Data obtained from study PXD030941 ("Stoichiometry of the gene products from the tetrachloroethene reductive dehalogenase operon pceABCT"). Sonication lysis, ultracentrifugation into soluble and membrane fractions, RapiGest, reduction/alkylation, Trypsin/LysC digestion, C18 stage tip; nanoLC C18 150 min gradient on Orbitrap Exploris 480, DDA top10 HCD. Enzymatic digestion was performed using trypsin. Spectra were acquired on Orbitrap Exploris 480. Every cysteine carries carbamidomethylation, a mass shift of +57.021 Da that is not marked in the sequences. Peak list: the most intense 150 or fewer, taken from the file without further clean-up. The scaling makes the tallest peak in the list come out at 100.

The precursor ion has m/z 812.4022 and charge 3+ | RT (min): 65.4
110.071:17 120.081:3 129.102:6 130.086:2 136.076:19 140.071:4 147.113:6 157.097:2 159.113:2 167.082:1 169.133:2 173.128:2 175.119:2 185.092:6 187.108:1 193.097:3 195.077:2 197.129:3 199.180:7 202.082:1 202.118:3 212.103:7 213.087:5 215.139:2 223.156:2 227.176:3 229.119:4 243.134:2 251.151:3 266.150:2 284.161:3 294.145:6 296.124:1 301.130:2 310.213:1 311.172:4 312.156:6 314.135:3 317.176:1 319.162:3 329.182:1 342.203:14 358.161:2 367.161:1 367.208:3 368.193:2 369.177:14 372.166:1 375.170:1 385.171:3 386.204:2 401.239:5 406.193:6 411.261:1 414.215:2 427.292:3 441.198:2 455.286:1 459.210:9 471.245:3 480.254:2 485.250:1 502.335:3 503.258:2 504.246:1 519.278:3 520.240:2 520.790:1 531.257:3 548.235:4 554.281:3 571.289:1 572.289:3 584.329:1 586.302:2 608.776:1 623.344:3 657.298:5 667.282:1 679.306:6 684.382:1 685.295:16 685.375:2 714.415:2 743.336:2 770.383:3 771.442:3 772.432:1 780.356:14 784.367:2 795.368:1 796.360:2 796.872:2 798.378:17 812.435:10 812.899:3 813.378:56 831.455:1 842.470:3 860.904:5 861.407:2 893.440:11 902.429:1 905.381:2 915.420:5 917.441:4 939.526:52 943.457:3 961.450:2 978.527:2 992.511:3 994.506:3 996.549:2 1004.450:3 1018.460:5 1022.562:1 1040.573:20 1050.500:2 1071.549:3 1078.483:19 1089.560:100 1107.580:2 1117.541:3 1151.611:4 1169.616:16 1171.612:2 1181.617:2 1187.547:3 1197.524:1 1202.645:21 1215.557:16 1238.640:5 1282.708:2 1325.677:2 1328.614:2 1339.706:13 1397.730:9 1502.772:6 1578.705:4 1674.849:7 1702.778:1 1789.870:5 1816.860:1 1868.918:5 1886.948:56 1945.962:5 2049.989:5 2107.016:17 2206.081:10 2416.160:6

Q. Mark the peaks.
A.
y1 147.113
y3 319.162
y4 406.193
y5 519.278
y6 679.306
y7 780.356
y8 893.440
y9 992.511
y10 1089.560
y11 1202.645
y12 1339.706
y13 1502.772
y15 1674.849
y16 1789.870
y17 1886.948
y18 2049.989
y19 2107.016
y20 2206.081
b3 329.182
b4 386.204
y1-H2O 129.102
y1-NH3 130.086
y10-H2O 1071.549
y17-H2O 1868.918
b2-H2O 212.103
b2-NH3 213.087
b3-H2O 311.172
b3-NH3 312.156
b4-H2O 368.193
b4-NH3 369.177
b5-H2O 531.257
b7-H2O 743.336
b9-H2O 915.420
b10-H2O 1078.483
b19-NH3 2+ 1050.500
a2 202.118
VG internal 157.097
PV-CO internal 169.133
PV internal 197.129
IT internal 215.139
HL-CO internal 223.156
HL internal 251.151
PDT-H2O internal 296.124
YH internal 301.130
LPV internal 310.213
PDT internal 314.135
AYH internal 372.166
ITC internal 375.170
PDTA internal 385.171
PVIT internal 411.261
YHL internal 414.215
AYHL internal 485.250
PDTAY internal 548.235
PVITC internal 571.289
PDTAYH internal 685.295
imm. H 110.071
imm. Y 136.076

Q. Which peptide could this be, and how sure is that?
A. QTVGYPDTAYHLPVITCLSGDK [0.99]

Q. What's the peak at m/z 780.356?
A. The signal at m/z 780.356 corresponds to y7, namely the last 7 residues (TCLSGDK), charge 1+.

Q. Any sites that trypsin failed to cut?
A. No missed sites.

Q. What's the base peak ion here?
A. m/z 1089.560: y10, the last 10 residues (PVITCLSGDK), charge 1+.

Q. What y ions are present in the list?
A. y1, y3, y4, y5, y6, y7, y8, y9, y10, y11, y12, y13, y15, y16, y17, y18, y19 and y20.